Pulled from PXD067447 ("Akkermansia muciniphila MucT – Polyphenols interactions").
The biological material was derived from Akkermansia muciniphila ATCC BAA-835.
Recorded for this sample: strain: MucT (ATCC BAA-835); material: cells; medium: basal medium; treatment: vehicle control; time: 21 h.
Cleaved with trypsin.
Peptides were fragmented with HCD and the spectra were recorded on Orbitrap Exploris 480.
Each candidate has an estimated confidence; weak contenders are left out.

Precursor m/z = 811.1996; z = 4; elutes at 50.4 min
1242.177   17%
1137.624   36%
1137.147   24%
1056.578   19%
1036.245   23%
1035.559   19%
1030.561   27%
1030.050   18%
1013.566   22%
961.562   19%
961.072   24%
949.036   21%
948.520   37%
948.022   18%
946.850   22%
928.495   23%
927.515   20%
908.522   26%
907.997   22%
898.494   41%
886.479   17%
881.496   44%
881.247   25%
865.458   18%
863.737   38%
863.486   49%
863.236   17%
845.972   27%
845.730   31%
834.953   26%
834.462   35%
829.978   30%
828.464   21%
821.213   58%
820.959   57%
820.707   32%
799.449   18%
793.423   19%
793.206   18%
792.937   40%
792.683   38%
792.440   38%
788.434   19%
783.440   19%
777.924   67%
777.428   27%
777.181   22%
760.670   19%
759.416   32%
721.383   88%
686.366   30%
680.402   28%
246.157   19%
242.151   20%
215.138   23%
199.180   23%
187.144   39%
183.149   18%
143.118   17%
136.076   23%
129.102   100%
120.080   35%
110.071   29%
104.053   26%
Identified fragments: 680.402 y14^2; 829.978 y16^2; 1030.050 y20^2; 1137.147 y22^2; 1242.177 y24^2; 828.464 y24^3; 759.416 b7; 110.071 imm(H); 120.080 imm(F)
Hits:
- QGLEFALPITIEDGVWIGGHAVIAPGVRIGR | 60%